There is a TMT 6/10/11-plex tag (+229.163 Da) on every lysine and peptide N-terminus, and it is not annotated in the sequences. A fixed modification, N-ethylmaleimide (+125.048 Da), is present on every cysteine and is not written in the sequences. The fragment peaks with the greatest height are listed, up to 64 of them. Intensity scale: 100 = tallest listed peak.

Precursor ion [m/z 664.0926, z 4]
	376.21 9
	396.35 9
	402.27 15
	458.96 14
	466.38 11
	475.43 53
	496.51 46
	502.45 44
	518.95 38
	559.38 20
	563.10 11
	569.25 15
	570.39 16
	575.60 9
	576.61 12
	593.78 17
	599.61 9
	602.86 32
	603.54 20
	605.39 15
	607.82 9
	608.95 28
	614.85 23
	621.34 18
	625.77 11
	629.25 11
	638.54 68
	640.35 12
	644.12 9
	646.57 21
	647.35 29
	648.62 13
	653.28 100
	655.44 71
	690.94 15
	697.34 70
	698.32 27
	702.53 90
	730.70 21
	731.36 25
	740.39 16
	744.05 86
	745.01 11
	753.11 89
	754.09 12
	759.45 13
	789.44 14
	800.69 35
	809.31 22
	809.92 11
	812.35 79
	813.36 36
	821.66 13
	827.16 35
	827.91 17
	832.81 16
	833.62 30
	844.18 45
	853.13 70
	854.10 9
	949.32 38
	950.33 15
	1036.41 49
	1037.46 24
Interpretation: KAEESNSAQTLSHDGGFFNR
Confidence in the match: 0.99
Mods: only the fixed ones
Chemical formula: C108[13C]8H179N31[15N]2O38
Precursor error: +4.3 ppm
Neutral mass: 2652.341 Da
Stretches of unproven order: K1-E4, N6-S7, G16-N19
What each peak is: 653.28 is b(14)^3; 702.53 is b(9)^2; 753.11 is b(10)^2; 812.35 is y(7); 697.34 is y(6); 853.13 is b(12)^2; 638.54 is b(8)^2; 475.43 is y(8)^2; 1036.41 is y(9); 502.45 is b(5)^2; 949.32 is y(8); 518.95 is y(9)^2; 813.36 is y(7) isotope; 827.16 is b(19)^3; 602.86 is b(7)^2; 698.32 is y(6) isotope; 1037.46 is y(9) isotope; 559.38 is a(1) or b(6)^2; 950.33 is y(8) isotope; 458.96 is b(4)^2; 759.45 is a(3); 640.35 is y(5); 625.77 is y(11)^2; 575.60 is y(10)^2

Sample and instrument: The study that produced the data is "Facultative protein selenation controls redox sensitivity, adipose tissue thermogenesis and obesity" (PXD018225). Biological source: Mus musculus. enzyme=trypsin. Recorded with CID fragmentation (instrument: LTQ Orbitrap Velos). Expect fragment mass errors of up to 0.5 m/z.